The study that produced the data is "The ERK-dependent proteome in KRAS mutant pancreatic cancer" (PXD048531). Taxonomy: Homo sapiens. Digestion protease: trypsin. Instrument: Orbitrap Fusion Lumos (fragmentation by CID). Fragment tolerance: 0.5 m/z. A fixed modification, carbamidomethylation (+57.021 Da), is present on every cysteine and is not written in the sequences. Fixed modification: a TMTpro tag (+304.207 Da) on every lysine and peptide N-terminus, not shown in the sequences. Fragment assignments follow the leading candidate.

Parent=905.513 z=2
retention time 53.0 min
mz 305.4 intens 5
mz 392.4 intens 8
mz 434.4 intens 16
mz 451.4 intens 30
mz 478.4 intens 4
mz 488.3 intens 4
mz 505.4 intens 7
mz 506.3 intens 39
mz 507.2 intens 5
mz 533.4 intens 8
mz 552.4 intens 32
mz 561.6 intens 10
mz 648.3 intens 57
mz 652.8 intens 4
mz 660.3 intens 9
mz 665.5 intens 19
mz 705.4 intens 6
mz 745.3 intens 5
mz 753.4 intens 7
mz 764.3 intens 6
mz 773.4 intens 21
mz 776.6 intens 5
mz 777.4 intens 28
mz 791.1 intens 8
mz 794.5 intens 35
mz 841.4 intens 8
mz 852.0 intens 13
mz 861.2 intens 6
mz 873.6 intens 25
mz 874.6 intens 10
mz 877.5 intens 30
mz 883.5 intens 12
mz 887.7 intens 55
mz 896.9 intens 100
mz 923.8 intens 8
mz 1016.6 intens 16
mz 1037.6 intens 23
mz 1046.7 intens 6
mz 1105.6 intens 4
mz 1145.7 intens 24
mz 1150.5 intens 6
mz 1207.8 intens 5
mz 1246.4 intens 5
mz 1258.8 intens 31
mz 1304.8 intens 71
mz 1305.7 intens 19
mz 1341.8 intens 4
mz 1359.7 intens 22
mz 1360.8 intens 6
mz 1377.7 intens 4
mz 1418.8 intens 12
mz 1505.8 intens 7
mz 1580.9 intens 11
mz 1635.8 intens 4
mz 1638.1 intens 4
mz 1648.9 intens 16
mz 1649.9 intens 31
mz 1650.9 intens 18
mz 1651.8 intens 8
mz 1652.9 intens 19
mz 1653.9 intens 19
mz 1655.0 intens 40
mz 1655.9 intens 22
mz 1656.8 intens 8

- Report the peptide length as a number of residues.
  A total of 11 residues.

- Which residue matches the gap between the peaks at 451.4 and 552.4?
  Gap 101.0: threonine (T), residue mass 101.0.

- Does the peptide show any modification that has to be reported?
  Negative.

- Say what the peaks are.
  451.4 y1; 552.4 y2; 665.5 y3; 794.5 y4; 923.8 y5; 1037.6 y6; 1207.8 y8; 1304.8 y9; 652.8 y9++; 1418.8 y10; 392.4 b1; 506.3 b2; 660.3 b4; 773.4 b5; 887.7 b6; 1016.6 b7; 1145.7 b8; 1258.8 b9; 1359.7 b10; 434.4 y1-NH3; 776.6 y4-H2O; 488.3 b2-H2O; 1341.8 b10-H2O; 478.4 a2; 896.9 precursor-H2O++; 507.2 b2 isotope; 1305.7 y9 isotope; 1360.8 b10 isotope

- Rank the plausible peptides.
  SNPGLNEEITK - very high

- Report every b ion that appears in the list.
  b1, b2, b4, b5, b6, b7, b8, b9 and b10.

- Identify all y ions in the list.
  y1, y2, y3, y4, y5, y6, y8, y9 and y10.

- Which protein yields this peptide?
  DNA repair and recombination protein RAD54B (RAD54B, Q9Y620), residues 26 to 36.